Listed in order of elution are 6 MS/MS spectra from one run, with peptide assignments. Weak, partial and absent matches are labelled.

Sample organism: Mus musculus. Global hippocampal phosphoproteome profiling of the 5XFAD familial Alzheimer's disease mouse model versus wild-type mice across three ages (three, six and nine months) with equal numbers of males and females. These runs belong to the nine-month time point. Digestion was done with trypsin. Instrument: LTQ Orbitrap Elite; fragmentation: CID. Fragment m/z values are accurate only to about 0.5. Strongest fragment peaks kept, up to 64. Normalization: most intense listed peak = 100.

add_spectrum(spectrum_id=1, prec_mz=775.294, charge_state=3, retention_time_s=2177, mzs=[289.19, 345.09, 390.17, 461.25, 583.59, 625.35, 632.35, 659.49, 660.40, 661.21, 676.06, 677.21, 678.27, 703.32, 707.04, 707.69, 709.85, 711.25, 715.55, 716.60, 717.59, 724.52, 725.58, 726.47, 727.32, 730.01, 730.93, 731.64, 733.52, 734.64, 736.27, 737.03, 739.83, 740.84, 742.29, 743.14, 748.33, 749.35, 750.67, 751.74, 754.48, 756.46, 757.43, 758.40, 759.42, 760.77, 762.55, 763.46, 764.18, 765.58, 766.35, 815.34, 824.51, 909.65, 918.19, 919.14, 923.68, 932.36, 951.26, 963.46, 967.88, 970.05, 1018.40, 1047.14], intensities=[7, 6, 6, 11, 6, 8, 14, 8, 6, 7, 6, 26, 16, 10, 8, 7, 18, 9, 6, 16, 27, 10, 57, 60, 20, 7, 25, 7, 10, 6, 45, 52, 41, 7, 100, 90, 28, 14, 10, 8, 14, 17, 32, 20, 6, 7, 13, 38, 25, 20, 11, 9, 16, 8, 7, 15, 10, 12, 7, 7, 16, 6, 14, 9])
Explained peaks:
| m/z | ion |
|---|---|
| 289.19 | y3 +GGR |
| 390.17 | y4 +T |
| 461.25 | y5 +A |
| 677.21 | y7 +SE |
| 748.33 | y8 +A |
| 963.46 | y10 +SQ |
| 951.26 | b9 |
| 824.51 | b15++ |
| 932.36 | b17++ +SE |
| 967.88 | b18++ +A |
| 1018.40 | b19++ +T |
| 1047.14 | b20++ +G |
| 632.35 | b12-H3PO4++ |
| 676.06 | b13-H3PO4++ |
| 739.83 | b14-H3PO4++ |
| 815.34 | b15-H2O++ |
| 919.14 | b18-H3PO4++ |
| 742.29 | precursor-H3PO4+++ |
| 749.35 | y8 13C |
Shortlist:
#1 HPDGEEDGNS(ph)DQSQASEATGGR	0.85
#2 HPDGEEDGNSDQS(ph)QASEATGGR	0.05
Same sequence; the site is what is uncertain.

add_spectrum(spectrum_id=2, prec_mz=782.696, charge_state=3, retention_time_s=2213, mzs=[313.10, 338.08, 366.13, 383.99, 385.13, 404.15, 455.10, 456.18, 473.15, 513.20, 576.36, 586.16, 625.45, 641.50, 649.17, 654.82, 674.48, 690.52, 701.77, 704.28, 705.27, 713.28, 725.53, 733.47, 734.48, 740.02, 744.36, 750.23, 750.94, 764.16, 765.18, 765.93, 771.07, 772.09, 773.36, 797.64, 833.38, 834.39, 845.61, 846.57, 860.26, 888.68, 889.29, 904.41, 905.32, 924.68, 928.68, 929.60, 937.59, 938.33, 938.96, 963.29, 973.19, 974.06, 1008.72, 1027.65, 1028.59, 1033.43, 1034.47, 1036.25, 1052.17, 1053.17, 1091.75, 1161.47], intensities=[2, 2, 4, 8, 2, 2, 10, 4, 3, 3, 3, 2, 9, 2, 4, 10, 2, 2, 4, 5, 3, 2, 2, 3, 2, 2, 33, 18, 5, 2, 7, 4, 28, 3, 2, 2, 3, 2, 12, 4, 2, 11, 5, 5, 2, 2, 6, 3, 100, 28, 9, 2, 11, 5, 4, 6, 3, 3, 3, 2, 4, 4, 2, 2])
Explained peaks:
| m/z | ion |
|---|---|
| 690.52 | y12++ |
| 845.61 | y15++ +PGR |
| 937.59 | y17++ +PS |
| 625.45 | y17+++ |
| 973.19 | y18++ +A |
| 1008.72 | y19++ +A |
| 473.15 | b5 |
| 313.10 | b3-H2O |
| 455.10 | b5-H2O |
| 888.68 | y17-H3PO4++ or y16++ |
Shortlist:
#1 ENSAAPSPGRPQSAS(ph)PAKEEQK	0.75
#2 ENSAAPSPGRPQS(ph)ASPAKEEQK	0.15
Same sequence; the site is what is uncertain.

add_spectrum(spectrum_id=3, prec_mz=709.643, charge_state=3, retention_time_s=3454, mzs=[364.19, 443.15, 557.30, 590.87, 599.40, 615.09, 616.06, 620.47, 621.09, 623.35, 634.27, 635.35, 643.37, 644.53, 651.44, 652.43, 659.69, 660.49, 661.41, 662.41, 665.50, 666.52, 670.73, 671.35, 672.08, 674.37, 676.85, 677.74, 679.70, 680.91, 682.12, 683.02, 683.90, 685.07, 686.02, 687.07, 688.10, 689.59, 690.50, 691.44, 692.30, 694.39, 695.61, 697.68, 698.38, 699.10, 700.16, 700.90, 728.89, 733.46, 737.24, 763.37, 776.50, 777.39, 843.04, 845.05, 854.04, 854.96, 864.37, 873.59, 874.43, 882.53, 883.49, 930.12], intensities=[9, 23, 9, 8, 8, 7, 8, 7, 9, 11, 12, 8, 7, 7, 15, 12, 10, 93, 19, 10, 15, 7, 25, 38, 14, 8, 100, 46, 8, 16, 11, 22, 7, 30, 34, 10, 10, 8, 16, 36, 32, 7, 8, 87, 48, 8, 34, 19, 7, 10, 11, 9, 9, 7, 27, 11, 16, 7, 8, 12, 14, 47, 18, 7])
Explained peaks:
| m/z | ion |
|---|---|
| 443.15 | y4 |
| 557.30 | y5 +N |
| 671.35 | y6 +N |
| 599.40 | y11++ |
| 683.02 | y12++ +S(ph) |
| 733.46 | y13++ +T |
| 854.04 | y16++ +PGS |
| 882.53 | y17++ +G |
| 364.19 | b3 +SYL |
| 763.37 | b8 |
| 728.89 | b14++ |
| 843.04 | b16++ +NN |
| 676.85 | precursor-H3PO4+++ |
Shortlist:
#1 SYLGPGSTS(ph)PLDNSNNPNGR	0.90

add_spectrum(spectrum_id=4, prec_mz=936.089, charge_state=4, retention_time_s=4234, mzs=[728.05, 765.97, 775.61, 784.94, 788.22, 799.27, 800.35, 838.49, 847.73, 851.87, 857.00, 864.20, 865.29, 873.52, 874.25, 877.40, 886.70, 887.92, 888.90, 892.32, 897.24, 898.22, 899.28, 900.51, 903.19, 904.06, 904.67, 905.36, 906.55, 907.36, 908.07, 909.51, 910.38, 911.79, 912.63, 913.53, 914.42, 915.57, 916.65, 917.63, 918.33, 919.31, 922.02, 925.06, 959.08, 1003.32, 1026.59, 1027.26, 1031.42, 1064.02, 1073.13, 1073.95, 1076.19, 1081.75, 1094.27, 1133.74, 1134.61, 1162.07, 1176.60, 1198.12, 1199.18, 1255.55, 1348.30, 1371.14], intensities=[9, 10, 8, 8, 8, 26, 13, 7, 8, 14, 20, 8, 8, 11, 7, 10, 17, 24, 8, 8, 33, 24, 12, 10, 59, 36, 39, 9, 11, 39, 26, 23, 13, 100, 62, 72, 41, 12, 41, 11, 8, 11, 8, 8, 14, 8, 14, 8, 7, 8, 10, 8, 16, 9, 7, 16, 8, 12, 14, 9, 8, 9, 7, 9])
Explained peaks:
| m/z | ion |
|---|---|
| 788.22 | y6 |
| 1003.32 | y8 +SQ |
| 1348.30 | y11 +DDD |
| 959.08 | y17++ |
| 1073.13 | y19++ +DL |
| 799.27 | b14++ |
| 857.00 | b15++ +D |
| 913.53 | b16++ +L |
| 1026.59 | b18++ +PE |
| 1076.19 | b19++ +V |
| 1133.74 | b20++ +D |
| 1162.07 | b21++ +G |
| 905.36 | y8-H3PO4 |
| 1064.02 | y19-H2O++ |
| 1094.27 | y30-H3PO4+++ |
| 911.79 | precursor-H3PO4++++ |
Shortlist:
#1 FSEM(ox)MDHMGGDEDVDLPEVDGADDDSQDS(ph)DDEK	0.30
#2 FSEMMDHM(ox)GGDEDVDLPEVDGADDDSQDS(ph)DDEK	0.30
#3 FSEMM(ox)DHMGGDEDVDLPEVDGADDDSQDS(ph)DDEK	0.30
Same sequence; the site is what is uncertain.

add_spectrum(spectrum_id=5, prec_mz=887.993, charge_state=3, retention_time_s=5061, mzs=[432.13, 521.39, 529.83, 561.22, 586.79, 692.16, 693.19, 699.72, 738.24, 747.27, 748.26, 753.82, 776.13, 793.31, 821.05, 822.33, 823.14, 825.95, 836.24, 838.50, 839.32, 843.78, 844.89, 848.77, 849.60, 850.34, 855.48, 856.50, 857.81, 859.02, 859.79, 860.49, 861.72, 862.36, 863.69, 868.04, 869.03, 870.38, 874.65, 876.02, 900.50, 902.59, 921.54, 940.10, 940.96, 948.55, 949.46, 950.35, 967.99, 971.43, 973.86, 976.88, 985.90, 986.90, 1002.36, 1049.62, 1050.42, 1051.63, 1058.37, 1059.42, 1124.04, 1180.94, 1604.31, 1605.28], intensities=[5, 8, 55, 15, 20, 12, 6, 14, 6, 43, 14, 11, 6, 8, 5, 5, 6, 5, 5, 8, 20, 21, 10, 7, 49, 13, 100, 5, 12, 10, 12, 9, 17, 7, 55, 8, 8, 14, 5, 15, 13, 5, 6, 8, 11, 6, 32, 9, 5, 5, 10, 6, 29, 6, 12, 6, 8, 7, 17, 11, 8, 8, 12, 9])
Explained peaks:
| m/z | ion |
|---|---|
| 432.13 | y3 +EQR |
| 561.22 | y4 +E |
| 747.27 | y5 +W |
| 860.49 | y6 +L |
| 1058.37 | y8 +PT |
| 529.83 | y8++ |
| 586.79 | y9++ +N |
| 902.59 | y14++ |
| 985.90 | y15++ +S(ph) |
| 1180.94 | y18++ +DFQ |
| 692.16 | b6 |
| 1604.31 | b13 |
| 976.88 | y15-H2O++ |
| 753.82 | b13-H3PO4++ |
| 949.46 | b16-H2O++ |
| 1002.36 | b17-H3PO4++ |
| 855.48 | precursor-H3PO4+++ |
| 693.19 | b6 13C |
| 748.26 | y5 13C |
| 1059.42 | y8 13C |
| 1605.28 | b13 13C |
Shortlist:
#1 GDEDFQS(ph)DSDS(ph)FNPTLWEEQR	0.45
#2 GDEDFQS(ph)DS(ph)DSFNPTLWEEQR	0.40
#3 GDEDFQSDS(ph)DS(ph)FNPTLWEEQR	0.10
Same sequence; the site is what is uncertain.

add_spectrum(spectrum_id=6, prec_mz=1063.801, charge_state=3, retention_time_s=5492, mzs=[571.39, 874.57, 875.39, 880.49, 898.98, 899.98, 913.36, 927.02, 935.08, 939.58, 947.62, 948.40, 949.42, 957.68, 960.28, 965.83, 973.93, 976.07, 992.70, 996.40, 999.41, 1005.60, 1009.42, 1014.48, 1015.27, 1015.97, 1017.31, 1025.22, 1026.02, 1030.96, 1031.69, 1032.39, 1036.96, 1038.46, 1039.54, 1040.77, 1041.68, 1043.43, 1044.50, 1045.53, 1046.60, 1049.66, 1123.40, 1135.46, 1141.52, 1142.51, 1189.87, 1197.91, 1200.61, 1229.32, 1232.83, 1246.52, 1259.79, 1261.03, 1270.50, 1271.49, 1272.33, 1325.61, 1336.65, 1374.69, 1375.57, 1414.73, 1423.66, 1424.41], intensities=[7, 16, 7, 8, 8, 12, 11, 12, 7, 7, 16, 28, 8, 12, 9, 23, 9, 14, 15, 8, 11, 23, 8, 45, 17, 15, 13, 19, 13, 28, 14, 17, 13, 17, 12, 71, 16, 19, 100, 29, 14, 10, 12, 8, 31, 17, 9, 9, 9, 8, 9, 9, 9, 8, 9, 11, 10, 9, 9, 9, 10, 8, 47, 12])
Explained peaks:
| m/z | ion |
|---|---|
| 1044.50 | y8 |
| 1141.52 | y9 +P |
| 571.39 | y9++ |
| 1270.50 | y10 +E |
| 1032.39 | y17++ |
| 1025.22 | b17++ |
| 976.07 | b17-H3PO4++ |
| 960.28 | b8 or b16++ |
| 1045.53 | y8 13C |
| 1142.51 | y9 13C |
Shortlist:
#1 DVLDIEQFS(ph)T(ph)VKGVDLEPTDQDFYQK	0.60
#2 PAYDRSC(cam)DELSPVSPTQGGYPS(ph)EPTRSR	0.10
More than one peptide fits the precursor and some of the fragments.